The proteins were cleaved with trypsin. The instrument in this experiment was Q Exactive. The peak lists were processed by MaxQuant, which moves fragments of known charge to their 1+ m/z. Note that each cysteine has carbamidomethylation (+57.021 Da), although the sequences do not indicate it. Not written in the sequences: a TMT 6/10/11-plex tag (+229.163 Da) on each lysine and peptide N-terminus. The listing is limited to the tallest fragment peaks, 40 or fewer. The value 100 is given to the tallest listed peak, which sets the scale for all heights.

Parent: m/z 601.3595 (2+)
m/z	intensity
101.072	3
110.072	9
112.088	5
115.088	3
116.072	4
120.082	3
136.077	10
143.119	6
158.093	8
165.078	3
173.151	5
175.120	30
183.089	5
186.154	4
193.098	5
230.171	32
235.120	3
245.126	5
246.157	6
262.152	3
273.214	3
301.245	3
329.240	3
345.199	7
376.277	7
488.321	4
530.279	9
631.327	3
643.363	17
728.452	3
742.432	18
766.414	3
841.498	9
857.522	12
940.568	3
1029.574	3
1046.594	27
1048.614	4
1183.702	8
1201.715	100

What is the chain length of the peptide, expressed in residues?
9 residues long.

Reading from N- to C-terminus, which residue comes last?
Arginine, symbol R.

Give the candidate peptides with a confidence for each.
1. DGQLVVVSR (99%)

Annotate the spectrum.
1201.715 [parent], 230.171 [whole tag], 175.120 [y1], 742.432 [b5], 643.363 [b4], 857.522 [y8], 841.498 [b6], 530.279 [b3], 158.093 [y1-NH3], 345.199 [b1], 245.126 [y2-NH3], 112.088 [immonium R-NH3], 101.072 [immonium Q], 262.152 [y2], 940.568 [b7]

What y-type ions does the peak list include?
y1, y2 and y8.

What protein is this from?
2-Oxopent-4-enoate hydratase (mhpD2, Q0KFC6), residues 12 to 20.